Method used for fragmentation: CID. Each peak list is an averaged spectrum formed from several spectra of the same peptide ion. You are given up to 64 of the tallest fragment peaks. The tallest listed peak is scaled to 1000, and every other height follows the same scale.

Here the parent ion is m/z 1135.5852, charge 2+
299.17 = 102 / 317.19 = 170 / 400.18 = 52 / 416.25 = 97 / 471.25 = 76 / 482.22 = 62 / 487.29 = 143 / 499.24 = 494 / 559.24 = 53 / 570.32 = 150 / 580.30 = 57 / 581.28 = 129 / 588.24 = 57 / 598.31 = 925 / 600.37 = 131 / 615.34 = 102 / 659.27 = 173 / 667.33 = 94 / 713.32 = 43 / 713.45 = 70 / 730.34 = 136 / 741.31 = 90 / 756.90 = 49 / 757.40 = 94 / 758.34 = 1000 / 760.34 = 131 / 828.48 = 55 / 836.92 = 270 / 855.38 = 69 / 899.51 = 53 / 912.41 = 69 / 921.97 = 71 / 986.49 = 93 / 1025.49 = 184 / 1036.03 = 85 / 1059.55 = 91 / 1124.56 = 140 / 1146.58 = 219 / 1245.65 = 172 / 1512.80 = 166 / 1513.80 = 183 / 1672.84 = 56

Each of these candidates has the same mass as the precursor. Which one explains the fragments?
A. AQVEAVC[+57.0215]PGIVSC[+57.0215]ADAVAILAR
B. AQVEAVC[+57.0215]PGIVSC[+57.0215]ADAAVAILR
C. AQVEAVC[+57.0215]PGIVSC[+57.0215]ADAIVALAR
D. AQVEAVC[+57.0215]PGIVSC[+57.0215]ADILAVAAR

D. Per candidate, the matched b and y ions number 21 for A, 21 for B, 21 for C and 25 for D.

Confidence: 0.99
Peak identities:
758.34 → b7
598.31 → b6
499.24 → b5
836.92 → y16(2+)
1146.58 → y11
1025.49 → b10
1513.80 → y15 M+1
1245.65 → y12
317.19 → y3
1512.80 → y15
570.32 → a6
487.29 → y5
1124.56 → b11
730.34 → a7
600.37 → y6
581.28 → b6-NH3
299.17 → b3
416.25 → y4
986.49 → y19(2+)
1059.55 → y10
741.31 → b7-NH3
1036.03 → y20(2+)
471.25 → a5
921.97 → y18(2+)
713.45 → y7
912.41 → b9
855.38 → b8
482.22 → b5-NH3
580.30 → b6-H2O
1672.84 → y16
828.48 → y8
899.51 → y9
756.90 → y15(2+)